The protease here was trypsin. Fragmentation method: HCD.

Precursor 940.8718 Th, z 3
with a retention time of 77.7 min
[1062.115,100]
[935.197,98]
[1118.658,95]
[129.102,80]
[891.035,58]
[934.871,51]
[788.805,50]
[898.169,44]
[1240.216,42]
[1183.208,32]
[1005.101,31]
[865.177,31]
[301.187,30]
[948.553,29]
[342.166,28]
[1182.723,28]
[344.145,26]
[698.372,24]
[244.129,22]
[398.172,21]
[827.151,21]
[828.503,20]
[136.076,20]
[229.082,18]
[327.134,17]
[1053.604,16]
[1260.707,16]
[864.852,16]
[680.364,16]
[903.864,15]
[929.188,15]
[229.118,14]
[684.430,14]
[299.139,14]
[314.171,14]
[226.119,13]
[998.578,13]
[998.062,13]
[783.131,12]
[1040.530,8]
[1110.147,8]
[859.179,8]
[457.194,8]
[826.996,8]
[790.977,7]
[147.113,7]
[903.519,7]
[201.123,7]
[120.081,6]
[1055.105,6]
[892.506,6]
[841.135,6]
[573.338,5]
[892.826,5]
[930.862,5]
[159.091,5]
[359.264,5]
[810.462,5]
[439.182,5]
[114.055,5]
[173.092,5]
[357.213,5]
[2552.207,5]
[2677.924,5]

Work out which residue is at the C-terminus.
K (lysine).

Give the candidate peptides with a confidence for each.
  (ac)-ADLDKLNIDSIIQRLLEVRGSKPGK, probability 0.99

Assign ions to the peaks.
[(147.113, "y1"), (301.187, "y3"), (573.338, "y6"), (828.503, "y8"), (790.977, "y14²⁺"), (891.035, "y16²⁺"), (948.553, "y17²⁺"), (1005.101, "y18²⁺"), (1062.115, "y19²⁺"), (1118.658, "y20²⁺"), (1182.723, "y21²⁺"), (1240.216, "y22²⁺"), (827.151, "y22³⁺"), (114.055, "b1"), (229.082, "b2"), (342.166, "b3"), (457.194, "b4"), (698.372, "b6"), (1040.530, "b9"), (1260.707, "b22²⁺"), (129.102, "y1-H2O"), (1053.604, "y10-NH3"), (1110.147, "y20-NH3²⁺"), (439.182, "b4-H2O"), (680.364, "b6-H2O"), (314.171, "a3"), (934.871, "precursor-H2O³⁺"), (935.197, "precursor-NH3³⁺"), (201.123, "internal-SI"), (229.118, "internal-DL"), (244.129, "internal-DK"), (344.145, "internal-DLD"), (357.213, "internal-LDK")]